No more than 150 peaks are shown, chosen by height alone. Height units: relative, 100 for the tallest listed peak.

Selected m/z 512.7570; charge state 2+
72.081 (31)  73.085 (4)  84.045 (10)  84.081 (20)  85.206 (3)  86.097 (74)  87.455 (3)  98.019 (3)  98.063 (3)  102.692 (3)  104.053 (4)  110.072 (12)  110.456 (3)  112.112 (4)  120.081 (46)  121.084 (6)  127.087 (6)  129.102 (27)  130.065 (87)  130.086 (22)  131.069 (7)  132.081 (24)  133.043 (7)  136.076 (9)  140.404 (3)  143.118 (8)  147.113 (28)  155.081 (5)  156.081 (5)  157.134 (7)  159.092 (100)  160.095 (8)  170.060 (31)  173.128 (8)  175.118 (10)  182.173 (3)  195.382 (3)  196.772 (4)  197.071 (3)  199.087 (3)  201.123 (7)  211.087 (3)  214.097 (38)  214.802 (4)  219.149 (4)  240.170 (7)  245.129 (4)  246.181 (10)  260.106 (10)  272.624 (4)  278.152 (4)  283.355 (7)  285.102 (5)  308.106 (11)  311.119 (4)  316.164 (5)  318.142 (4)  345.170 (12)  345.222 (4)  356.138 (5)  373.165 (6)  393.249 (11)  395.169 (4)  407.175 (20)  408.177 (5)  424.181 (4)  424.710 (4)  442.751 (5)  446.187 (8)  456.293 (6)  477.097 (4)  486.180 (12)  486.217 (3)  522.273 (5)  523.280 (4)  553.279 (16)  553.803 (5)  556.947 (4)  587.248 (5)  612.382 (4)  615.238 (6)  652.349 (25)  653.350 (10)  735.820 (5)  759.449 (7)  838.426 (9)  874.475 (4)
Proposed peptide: WWVC[Carbamidomethyl]FVK, probability 0.99
Modifications: carbamidomethylation on C4 | Calculated monoisotopic mass: 1023.5000 Da | Bonds covered: 6 of 6 | Measured neutral mass: 1023.499 Da | Order taken from the database: none
Labelled peaks: V immonium = 72.081, V immonium 13C = 73.085, K-NH3 immonium = 84.081, F immonium = 120.081, F immonium 13C = 121.084, y1-H2O = 129.102, y1-NH3 = 130.086, C(cam) immonium = 133.043, y1 = 147.113, W immonium = 159.092, W immonium 13C = 160.095, y2 = 246.181, a2 = 345.170, b2 = 373.165, y3 = 393.249, internal-VC[Carbamidomethyl]F = 407.175, internal-VC[Carbamidomethyl]F 13C = 408.177, internal-WVC[Carbamidomethyl] = 446.187, y4 = 553.279, y5 = 652.349, y5 13C = 653.350, y6 = 838.426

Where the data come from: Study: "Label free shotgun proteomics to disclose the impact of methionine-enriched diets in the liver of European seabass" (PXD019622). The origin of the sample is Dicentrarchus labrax. The sample was digested using trypsin. Data were collected on Q Exactive.